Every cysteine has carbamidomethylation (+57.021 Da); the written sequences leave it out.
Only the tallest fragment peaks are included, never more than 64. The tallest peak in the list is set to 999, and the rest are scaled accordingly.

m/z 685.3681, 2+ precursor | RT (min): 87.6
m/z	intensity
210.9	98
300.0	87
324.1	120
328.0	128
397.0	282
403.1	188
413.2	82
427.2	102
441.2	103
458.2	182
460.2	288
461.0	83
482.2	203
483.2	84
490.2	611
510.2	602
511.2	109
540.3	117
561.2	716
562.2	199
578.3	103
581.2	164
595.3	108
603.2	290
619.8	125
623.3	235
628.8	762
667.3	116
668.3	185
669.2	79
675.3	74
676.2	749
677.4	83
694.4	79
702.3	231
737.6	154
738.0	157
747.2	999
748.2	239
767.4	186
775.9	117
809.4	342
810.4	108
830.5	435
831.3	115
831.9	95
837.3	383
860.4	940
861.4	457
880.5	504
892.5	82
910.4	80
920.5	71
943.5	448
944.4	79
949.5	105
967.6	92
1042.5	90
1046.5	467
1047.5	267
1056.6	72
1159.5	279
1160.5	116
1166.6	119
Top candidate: IPLWLADTPMGR
Conf.: tentative, 50%
Also possible: IPIWLADTPMGR, tentative, 50%
Precursor neutral mass: 1368.722 Da
Marked peaks for the leading candidate:
mz,ion
747.2,y7
860.4,y8
628.8,y11++
676.2,y6
561.2,y5
510.2,b4
1046.5,y9
861.4,y8 13C
809.4,b7
460.2,y4
1159.5,y10
1047.5,y9 13C
748.2,y7 13C
623.3,b5
482.2,a4
562.2,y5 13C
324.1,b3
1160.5,y10 13C
511.2,b4 13C
810.4,b7 13C
595.3,a5
461.0,y4 13C
677.4,y6 13C
892.5,b8-H2O
910.4,b8
694.4,b6

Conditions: Derived from Rhizobium cf. leguminosarum. Protein cleavage by trypsin. Acquisition details: instrument LTQ Orbitrap Elite, fragmentation CID. The fragment scans are low resolution (about ±0.5 m/z).